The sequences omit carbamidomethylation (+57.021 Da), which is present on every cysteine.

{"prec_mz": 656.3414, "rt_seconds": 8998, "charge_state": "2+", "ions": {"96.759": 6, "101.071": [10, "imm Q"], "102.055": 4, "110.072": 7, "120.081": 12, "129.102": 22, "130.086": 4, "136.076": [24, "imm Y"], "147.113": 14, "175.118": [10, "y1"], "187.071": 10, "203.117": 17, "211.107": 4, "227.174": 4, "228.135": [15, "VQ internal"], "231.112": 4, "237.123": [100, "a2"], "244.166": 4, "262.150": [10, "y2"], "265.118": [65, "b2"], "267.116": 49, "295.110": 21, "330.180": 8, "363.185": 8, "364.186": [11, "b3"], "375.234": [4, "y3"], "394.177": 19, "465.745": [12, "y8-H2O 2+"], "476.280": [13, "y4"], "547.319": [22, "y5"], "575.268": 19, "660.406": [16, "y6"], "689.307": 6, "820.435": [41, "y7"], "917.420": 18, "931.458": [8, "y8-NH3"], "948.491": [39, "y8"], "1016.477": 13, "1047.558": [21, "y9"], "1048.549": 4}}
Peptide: TYVQCIATISR [99%]
Modified residues: only the fixed ones
Formula: C56H94N16O18S
Precursor error: +2.3 ppm
Intensity explained: 60%
Bonds covered: 9 of 10
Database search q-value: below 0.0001
Observed mass: 1310.668 Da
Stretches of unproven order: T1-Y2

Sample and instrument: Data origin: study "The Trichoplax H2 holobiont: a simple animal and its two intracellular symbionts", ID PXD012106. The sample derives from Trichoplax sp. H2. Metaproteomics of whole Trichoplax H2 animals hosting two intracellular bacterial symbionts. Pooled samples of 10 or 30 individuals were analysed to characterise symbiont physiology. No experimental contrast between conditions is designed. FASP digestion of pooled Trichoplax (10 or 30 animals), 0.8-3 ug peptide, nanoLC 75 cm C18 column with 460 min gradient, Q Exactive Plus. Experimental condition: material: whole animals. The digestion used trypsin. The technique used to fragment the peptides was HCD.